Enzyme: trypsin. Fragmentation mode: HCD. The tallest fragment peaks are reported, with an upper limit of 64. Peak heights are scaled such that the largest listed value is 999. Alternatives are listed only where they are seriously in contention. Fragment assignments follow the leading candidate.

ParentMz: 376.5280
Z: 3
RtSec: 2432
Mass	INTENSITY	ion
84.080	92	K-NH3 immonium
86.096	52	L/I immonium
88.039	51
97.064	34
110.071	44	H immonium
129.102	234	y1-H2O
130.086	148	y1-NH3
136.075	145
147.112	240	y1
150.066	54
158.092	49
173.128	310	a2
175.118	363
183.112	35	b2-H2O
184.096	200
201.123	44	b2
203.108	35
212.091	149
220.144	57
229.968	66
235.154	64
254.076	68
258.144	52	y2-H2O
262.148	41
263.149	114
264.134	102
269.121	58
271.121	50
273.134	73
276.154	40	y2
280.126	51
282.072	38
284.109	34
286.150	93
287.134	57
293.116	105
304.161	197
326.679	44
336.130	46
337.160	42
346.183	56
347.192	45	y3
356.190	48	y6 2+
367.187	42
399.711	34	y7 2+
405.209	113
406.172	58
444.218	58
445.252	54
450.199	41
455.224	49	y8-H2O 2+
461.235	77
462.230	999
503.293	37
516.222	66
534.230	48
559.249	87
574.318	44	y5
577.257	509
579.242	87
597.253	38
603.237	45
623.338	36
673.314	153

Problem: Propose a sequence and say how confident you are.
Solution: SLESHQVAEK
How sure: 99%

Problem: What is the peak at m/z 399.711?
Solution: It is y7 2+ at m/z 399.711: the last 7 residues (SHQVAEK), charge 2+.

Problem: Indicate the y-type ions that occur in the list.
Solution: y1, y2, y3, y5, y6 and y7.

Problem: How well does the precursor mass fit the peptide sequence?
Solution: Against the calculated m/z of 376.5279, the error is +0.3 ppm.